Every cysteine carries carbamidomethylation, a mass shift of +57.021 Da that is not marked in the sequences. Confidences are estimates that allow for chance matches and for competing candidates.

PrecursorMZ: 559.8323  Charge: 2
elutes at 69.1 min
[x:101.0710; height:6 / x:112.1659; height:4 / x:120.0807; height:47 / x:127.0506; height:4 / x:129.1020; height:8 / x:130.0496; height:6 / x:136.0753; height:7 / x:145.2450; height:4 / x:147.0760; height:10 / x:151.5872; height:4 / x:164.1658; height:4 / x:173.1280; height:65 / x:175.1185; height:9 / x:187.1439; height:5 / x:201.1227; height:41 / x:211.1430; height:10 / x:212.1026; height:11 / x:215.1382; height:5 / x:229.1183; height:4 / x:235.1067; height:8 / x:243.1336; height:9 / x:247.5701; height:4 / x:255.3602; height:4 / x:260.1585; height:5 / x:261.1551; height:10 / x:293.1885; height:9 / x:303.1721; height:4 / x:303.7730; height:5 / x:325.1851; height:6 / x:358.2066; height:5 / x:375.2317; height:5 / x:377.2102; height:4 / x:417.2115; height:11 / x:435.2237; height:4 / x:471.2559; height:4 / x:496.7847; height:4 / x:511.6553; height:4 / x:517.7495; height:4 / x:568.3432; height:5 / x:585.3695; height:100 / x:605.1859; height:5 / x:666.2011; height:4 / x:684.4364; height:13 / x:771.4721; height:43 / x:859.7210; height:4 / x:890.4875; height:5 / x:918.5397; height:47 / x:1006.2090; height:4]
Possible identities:
  SLFSVPLLSR - 99%
Theoretical neutral mass: 1117.6495 Da
Precursor mass error: +0.4 ppm
Share of listed intensity explained: 71%
Backbone bonds with an ion: 6 of 9
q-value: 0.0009
Source protein: Uncharacterized protein LOC116302509 (LOC116302509, A0A6P8IL43)
Location: 389-398
Observed mass: 1117.650 Da
Residues whose order the peaks leave open: S1-L2, P6-L7, L8-S9
Identified fragments: 120.0807 [imm. F] | 173.1280 [a(2)] | 175.1185 [y(1)] | 201.1227 [b(2)] | 211.1430 [PL internal] | 235.1067 [FS internal] | 293.1885 [y(5)^2] | 358.2066 [y(3)-NH3] | 375.2317 [y(3)] | 417.2115 [b(4)-H2O] | 435.2237 [b(4)] | 568.3432 [y(5)-NH3] | 585.3695 [y(5)] | 684.4364 [y(6)] | 771.4721 [y(7)] | 918.5397 [y(8)]

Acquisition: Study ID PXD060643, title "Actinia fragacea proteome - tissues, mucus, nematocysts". Species of origin: Actinia fragacea. Conditions of this sample: extract: SDT buffer protein extract, trypsin digest. Enzymatic digestion was performed using trypsin. For these measurements the instrument was Q Exactive HF.